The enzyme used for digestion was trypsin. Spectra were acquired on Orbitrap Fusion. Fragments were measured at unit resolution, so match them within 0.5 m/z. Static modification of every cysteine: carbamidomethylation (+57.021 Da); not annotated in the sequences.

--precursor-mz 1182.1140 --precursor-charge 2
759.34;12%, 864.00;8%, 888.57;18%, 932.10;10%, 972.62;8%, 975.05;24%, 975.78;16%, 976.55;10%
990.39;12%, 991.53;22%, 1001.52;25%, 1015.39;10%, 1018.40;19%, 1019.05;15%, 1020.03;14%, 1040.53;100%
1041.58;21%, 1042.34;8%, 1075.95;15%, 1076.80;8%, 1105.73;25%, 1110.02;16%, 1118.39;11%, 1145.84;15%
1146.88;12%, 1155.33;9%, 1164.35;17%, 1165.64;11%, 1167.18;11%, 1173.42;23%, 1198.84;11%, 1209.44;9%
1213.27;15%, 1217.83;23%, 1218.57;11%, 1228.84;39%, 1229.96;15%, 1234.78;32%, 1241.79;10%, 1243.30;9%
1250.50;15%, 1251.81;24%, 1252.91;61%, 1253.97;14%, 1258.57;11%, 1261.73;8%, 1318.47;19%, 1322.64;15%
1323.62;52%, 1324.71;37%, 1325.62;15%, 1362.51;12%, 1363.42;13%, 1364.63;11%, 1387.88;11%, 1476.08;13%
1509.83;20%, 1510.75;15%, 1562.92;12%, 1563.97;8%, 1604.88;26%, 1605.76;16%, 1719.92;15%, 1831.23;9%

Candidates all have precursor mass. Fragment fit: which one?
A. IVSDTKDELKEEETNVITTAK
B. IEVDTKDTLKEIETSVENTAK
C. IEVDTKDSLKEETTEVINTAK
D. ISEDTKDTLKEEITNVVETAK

Final answer: A, IVSDTKDELKEEETNVITTAK.

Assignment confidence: confident, 99%
Ion assignments: 888.57 (b8+), 972.62 (b17++), 1001.52 (b9+), 1105.73 (y10+), 1173.42 (precursor-H2O++), 1234.78 (y11+), 1241.79 (b11-NH3+), 1387.88 (b12+), 1604.88 (y14+), 1605.76 (y14+ isotope), 1719.92 (y15+)